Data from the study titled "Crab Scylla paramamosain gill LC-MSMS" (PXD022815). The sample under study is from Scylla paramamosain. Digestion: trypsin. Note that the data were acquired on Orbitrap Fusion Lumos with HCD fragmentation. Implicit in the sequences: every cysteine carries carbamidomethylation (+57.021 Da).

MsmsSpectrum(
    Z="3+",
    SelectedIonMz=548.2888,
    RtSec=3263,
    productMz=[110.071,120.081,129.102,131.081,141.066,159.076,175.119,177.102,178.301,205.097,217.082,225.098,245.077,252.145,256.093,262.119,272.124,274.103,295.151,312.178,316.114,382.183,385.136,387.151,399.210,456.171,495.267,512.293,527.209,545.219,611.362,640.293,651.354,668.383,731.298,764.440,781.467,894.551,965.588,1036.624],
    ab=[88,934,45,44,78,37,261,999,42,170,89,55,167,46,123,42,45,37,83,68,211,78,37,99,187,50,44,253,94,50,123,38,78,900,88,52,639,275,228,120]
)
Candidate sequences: {"GFGTDEAAIIGVLSHR": "99%"}
Elemental formula: C72H115N21O23
Theoretical neutral mass: 1641.8475 Da
Mass error: -1.8 ppm
Explained intensity: 94%
Backbone bonds with an ion: 12 of 15
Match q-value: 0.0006
From protein: Annexin (O3P69_015822, A0AAW0T7Q6)
Position in protein: 258-273
Organism: Scylla paramamosain
Stretches of unproven order: G1-F2, T4-E6
Peak labels: 110.071 [imm. H] | 120.081 [imm. F] | 131.081 [int GT-CO] | 141.066 [int GT-H2O] | 159.076 [int GT] | 175.119 [y1] | 177.102 [a2] | 205.097 [b2] | 217.082 [int TD] | 225.098 [int SH] | 245.077 [int DE] | 256.093 [int GTD-H2O] | 262.119 [b3] | 272.124 [int EAA] | 274.103 [int GTD] | 295.151 [y2-NH3] | 312.178 [y2] | 316.114 [int DEA] | 382.183 [y3-NH3] | 387.151 [int DEAA] | 399.210 [y3] | 495.267 [y4-NH3] | 512.293 [y4] | 611.362 [y5] | 651.354 [y6-NH3] | 668.383 [y6] | 731.298 [b8-H2O] | 764.440 [y7-NH3] | 781.467 [y7] | 894.551 [y8] | 965.588 [y9] | 1036.624 [y10]